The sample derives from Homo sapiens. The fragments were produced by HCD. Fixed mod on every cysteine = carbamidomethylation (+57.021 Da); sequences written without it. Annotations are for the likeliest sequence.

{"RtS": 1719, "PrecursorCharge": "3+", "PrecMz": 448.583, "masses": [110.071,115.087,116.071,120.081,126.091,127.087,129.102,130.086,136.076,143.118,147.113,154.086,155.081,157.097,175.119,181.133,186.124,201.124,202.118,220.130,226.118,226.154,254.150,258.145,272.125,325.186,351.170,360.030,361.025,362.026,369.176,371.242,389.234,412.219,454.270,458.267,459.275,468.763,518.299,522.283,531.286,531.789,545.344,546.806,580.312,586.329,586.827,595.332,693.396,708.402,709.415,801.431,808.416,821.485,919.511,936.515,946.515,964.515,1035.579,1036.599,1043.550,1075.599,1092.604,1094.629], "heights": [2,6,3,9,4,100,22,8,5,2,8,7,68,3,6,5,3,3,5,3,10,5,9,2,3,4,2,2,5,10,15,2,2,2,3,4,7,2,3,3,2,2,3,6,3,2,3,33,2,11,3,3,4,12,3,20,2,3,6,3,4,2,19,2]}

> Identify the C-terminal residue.
Lysine [K].

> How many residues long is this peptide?
Residues: 12.

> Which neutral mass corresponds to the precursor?
The m/z less the proton mass (1.00728), all multiplied by 3, is 1342.727 Da.

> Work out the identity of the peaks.
a2+ at 127.087 | b2+ at 155.081 | y10++ at 595.332 | y1-H2O+ at 129.102 | y7+ at 936.515 | y9+ at 1092.604 | int. PGVD at 369.176 | y6+ at 821.485 | y5+ at 708.402 | int. PGV at 254.150 | y1-NH3+ at 130.086 | y1+ at 147.113 | y9++ at 546.806 | y8+ at 1035.579 | immonium Y at 136.076 | y4+ at 545.344 | int. GV at 157.097 | int. GVD at 272.125 | y8++ at 518.299 | y10-H2O++ 13C at 586.827 | y10-H2O++ at 586.329 | y7++ at 468.763 | y2-H2O+ at 258.145

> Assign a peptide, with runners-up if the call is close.
GPPGVDLYRLEK, very high

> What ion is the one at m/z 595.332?
Identity of m/z 595.332: y10++ - the last 10 residues (PGVDLYRLEK), charge 2+.

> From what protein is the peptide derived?
Platelet glycoprotein VI (GP6, Q9HCN6), residues 50 to 61.

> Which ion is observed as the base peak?
The peak at m/z 127.087 is the ion a2+, which here means the first 2 residues (GP), charge 1+, minus CO.